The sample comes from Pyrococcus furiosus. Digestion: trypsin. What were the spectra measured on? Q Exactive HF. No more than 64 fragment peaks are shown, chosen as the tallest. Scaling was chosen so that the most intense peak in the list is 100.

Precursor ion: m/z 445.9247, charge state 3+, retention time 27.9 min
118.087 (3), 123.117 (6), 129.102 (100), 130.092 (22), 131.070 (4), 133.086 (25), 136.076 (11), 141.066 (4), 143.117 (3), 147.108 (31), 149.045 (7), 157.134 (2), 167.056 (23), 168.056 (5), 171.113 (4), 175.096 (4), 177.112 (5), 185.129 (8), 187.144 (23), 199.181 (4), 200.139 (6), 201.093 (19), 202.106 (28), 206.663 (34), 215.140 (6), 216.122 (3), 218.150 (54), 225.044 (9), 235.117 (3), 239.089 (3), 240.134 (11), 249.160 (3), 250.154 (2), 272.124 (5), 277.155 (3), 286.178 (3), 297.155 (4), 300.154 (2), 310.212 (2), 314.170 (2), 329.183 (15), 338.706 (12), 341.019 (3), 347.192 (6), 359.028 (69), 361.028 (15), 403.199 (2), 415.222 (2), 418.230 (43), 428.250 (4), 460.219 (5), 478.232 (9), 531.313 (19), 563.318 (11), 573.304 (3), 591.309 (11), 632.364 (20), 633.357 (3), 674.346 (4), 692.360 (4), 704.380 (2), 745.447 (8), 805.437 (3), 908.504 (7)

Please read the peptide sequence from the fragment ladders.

The precursor ion at m/z 445.9247 carries charge 3+, so its neutral mass is 1334.752 Da.

y series, read from the C-terminus, beginning at water plus a proton (19.018):
y2 218.150: +199.132 = maybe A + K; order not shown
y3 347.192: +129.042 = E
y4 418.230: +71.038 = A
y5 531.313: +113.083 = L/I
y6 632.364: +101.051 = T
y7 745.447: +113.083 = L/I
y8 908.504: +163.057 = Y
Delta (MH+ - last y): 427.26 = a stretch of undetermined residues

b series read N-terminus first; origin at a proton (1.007):
b2 171.113: +170.106 = maybe A + V, or G + L/I; order not shown
b3 300.154: +129.041 = E
b4 428.250: +128.096 = K
b5 591.309: +163.059 = Y
b7 805.437: +214.128 = maybe L/I + T; order not shown

So far the sequence reads <170.106>EKYLTLAE<199.132>, with masses in place of the unread parts. L stands for leucine or isoleucine, which have the same mass.

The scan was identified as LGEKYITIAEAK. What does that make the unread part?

170.106 = LG (calculated 170.106)
199.132 = AK (calculated 199.132)
Calculated mass 1334.745 Da; observed 1334.752 Da.

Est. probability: 99%
Fragment matches: 129.102: y1-H2O, 136.076: immonium Y, 143.117: a2, 171.113: b2, 200.139: y2-H2O, 218.150: y2, 272.124: AEA internal, 286.178: TIA internal, 300.154: b3, 314.170: IAE internal, 329.183: y3-H2O, 347.192: y3, 415.222: TIAE internal, 418.230: y4, 428.250: b4, 478.232: GEKY internal, 531.313: y5, 563.318: a5, 573.304: b5-H2O, 591.309: b5, 632.364: y6, 745.447: y7, 805.437: b7, 908.504: y8